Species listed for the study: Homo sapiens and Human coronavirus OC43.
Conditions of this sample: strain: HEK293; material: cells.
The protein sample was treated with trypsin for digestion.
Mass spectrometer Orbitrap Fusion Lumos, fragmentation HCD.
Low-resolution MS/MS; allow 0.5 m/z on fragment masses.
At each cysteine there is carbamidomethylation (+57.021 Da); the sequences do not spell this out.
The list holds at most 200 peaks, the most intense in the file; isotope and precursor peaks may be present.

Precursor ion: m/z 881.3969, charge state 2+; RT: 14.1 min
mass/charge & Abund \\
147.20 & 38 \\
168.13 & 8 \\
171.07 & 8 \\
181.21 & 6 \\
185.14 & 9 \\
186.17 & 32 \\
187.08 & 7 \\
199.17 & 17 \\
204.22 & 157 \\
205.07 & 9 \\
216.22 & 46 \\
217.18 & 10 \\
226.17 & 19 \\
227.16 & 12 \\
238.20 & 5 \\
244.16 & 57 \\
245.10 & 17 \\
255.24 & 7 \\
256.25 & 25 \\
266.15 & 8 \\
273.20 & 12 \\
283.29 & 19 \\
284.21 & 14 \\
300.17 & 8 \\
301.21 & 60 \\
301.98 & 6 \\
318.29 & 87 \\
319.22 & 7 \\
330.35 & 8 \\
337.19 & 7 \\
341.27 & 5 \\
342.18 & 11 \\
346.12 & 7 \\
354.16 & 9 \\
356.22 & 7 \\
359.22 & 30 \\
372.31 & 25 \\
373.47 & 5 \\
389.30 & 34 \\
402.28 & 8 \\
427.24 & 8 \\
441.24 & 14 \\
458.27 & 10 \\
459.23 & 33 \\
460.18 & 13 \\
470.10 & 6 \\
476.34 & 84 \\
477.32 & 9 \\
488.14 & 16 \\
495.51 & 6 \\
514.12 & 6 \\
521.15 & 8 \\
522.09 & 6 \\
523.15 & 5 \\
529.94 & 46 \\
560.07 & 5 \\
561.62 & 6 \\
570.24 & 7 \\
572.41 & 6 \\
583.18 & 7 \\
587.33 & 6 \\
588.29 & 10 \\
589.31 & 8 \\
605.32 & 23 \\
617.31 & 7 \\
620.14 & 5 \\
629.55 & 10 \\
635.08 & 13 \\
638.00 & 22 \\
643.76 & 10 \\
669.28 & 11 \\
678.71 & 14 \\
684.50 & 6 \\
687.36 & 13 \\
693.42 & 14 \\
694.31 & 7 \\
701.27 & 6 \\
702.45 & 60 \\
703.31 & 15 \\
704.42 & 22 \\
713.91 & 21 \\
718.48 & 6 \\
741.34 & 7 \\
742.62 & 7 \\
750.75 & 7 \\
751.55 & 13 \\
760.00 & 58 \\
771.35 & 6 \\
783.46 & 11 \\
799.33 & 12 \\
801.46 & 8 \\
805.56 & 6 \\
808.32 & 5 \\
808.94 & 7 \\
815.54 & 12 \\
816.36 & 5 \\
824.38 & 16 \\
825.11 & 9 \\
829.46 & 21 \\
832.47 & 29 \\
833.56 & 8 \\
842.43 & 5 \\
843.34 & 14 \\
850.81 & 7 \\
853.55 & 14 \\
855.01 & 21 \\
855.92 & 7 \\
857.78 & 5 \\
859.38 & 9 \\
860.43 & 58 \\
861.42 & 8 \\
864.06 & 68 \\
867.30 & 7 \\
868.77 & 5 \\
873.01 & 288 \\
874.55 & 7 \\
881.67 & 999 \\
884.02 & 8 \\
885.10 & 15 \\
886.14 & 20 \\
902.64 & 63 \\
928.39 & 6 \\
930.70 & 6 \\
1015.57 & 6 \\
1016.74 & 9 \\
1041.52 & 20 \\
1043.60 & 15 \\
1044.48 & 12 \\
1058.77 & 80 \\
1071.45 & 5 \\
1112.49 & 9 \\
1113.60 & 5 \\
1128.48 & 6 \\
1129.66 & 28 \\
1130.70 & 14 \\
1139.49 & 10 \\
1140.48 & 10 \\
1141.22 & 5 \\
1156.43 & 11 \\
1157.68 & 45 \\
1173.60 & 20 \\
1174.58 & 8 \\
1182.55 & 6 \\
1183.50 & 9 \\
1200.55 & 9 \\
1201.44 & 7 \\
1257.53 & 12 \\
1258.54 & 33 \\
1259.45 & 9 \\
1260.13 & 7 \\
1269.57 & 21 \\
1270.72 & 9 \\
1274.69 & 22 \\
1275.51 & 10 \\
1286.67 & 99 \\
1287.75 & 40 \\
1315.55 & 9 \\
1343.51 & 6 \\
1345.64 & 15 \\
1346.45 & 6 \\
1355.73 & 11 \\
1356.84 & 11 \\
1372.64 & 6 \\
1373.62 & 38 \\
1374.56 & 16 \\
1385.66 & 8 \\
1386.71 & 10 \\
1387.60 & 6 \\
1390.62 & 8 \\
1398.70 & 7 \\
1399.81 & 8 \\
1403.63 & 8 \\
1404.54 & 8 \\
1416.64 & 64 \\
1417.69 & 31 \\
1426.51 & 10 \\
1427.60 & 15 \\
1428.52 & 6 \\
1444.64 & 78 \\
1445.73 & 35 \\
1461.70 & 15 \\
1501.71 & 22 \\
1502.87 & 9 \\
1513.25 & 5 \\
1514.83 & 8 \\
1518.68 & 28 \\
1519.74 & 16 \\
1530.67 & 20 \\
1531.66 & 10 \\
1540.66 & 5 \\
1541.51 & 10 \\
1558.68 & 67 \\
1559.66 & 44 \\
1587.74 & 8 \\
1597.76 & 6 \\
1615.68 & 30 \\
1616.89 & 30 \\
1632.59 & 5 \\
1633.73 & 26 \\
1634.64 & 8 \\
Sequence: NEDETDRPSLESANGK (99%)
PTMs: none; Molecular formula: C69H112N22O32; Precursor error: -1.2 ppm; Intensity explained: 40%; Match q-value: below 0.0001; Protein: ADP-ribosylation factor-like protein 13B (ARL13B, Q3SXY8); Residues: 330-345; Observed mass: 1760.779 Da
Ion assignments:
ion	m/z
y_1+	147.20
y_2-H2O+	186.17
y_2+	204.22
a_2+	216.22
b_2-H2O+	226.17
b_2+	244.16
y_3-NH3+	301.21
y_3+	318.29
b_3-NH3+	342.18
b_3+	359.22
y_4-NH3+	372.31
y_4-NH3+ isotope	373.47
y_4+	389.30
y_5-NH3+	459.23
y_5-NH3+ isotope	460.18
y_5+	476.34
y_5+ isotope	477.32
y_10++	529.94
y_6+	605.32
y_13++	702.45
b_6+	704.42
y_7+	718.48
y_14++	760.00
y_8+	805.56
a_7+	832.47
b_7-H2O+	842.43
b_7-NH3+	843.34
b_7+	860.43
b_7+ isotope	861.42
y_9+	902.64
y_10+	1058.77
b_10+	1157.68
y_11+	1173.60
y_11+ isotope	1174.58
b_11-NH3+	1269.57
b_11-NH3+ isotope	1270.72
y_12+	1274.69
y_12+ isotope	1275.51
b_11+	1286.67
b_11+ isotope	1287.75
b_12-H2O+	1355.73
b_12-H2O+ isotope	1356.84
b_12+	1373.62
b_12+ isotope	1374.56
y_13-NH3+	1386.71
y_13-NH3+ isotope	1387.60
b_13+	1444.64
b_13+ isotope	1445.73
y_14-NH3+	1501.71
y_14-NH3+ isotope	1502.87
y_14+	1518.68
y_14+ isotope	1519.74
b_14+	1558.68
b_14+ isotope	1559.66
b_15-H2O+	1597.76
b_15+	1615.68